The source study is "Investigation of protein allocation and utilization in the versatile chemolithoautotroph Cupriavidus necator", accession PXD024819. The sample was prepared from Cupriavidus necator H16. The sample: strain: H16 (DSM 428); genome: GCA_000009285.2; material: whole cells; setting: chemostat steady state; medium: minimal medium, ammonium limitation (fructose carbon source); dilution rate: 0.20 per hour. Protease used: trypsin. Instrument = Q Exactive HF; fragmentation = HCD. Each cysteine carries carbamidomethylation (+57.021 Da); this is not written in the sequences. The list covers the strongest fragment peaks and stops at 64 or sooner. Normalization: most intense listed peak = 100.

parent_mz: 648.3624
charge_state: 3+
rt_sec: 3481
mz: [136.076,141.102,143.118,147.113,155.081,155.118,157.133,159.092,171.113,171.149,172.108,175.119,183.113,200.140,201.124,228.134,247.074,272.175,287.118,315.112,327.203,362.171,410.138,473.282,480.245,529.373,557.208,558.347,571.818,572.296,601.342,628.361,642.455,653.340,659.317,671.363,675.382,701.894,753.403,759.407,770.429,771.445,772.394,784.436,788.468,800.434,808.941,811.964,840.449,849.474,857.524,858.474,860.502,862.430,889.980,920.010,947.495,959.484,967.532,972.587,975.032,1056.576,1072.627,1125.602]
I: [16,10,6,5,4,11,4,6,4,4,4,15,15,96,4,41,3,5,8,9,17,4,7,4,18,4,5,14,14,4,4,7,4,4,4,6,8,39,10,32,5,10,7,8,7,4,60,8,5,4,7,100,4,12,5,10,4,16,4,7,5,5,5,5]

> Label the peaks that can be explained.
175.12 = y1, 558.35 = y4, 770.43 = y6, 571.82 = y10 2+, 628.36 = y11 2+, 701.89 = y12 2+, 759.41 = y13 2+, 808.94 = y14 2+, 228.13 = b2, 327.20 = b3, 858.47 = b8, 753.40 = y6-NH3, 967.53 = y8-NH3, 1125.60 = y10-NH3, 800.43 = y14-NH3 2+, 849.47 = y15-H2O 2+, 200.14 = a2, 143.12 = int(LG-CO), 171.11 = int(LG), 362.17 = int(VDF)

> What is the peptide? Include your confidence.
* NIVVDFLGTTLPDNLRR (99%)
Probable co-eluting peptide: MDYFIPGCPPDGDAIFK/3 at m/z 648.30, with 147.11 = y1, 247.07 = b2, 410.14 = b3, 557.21 = b4, 862.43 = y8, 959.48 = y9